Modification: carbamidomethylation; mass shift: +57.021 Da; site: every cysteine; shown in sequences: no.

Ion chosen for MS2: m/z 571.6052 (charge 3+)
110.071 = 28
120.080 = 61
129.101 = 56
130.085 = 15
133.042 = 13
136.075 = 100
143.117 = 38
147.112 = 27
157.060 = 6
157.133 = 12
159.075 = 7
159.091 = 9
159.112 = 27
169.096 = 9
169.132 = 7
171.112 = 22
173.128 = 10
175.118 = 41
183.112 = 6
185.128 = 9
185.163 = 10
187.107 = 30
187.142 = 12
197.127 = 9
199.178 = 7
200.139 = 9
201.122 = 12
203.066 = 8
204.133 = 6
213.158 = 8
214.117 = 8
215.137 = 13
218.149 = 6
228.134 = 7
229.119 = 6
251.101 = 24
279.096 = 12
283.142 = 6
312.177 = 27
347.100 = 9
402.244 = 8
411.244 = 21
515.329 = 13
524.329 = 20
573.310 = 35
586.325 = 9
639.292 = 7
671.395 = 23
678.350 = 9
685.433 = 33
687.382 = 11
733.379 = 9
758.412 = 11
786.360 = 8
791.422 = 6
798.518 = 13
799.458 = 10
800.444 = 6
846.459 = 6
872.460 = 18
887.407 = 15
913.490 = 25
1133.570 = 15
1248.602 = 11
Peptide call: VSDYDGYNQFLVHR (prob. 0.99)
Formula: C77H109N21O24
Precursor mass error: -1.0 ppm
Cleavages seen: 10 of 13
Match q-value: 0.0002
Observed mass: 1711.794 Da
Order not shown by the fragments: V1-S2, D3-Y4, G6-Y7
What each peak is: {"imm. H": 110.071, "imm. F": 120.080, "imm. Y": 136.075, "a2": 159.112, "b2-H2O": 169.096, "y1": 175.118, "internal-LV-CO": 185.163, "b2": 187.107, "internal-SD": 203.066, "internal-LV": 213.158, "internal-DY-CO": 251.101, "internal-DY": 279.096, "y2": 312.177, "y3": 411.244, "y4": 524.329, "y5": 671.395, "y6": 799.458, "y7": 913.490, "y9": 1133.570, "y10": 1248.602}

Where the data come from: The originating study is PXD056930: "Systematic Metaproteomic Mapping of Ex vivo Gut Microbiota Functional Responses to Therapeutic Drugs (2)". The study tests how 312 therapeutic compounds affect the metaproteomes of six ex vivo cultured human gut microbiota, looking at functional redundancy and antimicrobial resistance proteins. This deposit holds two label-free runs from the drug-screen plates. Experimental condition: organism: human gut metagenome; material: feces (ex vivo cultured gut microbiota). Digestion of the proteins employed trypsin. Fragmentation: HCD; instrument: Orbitrap Exploris 480.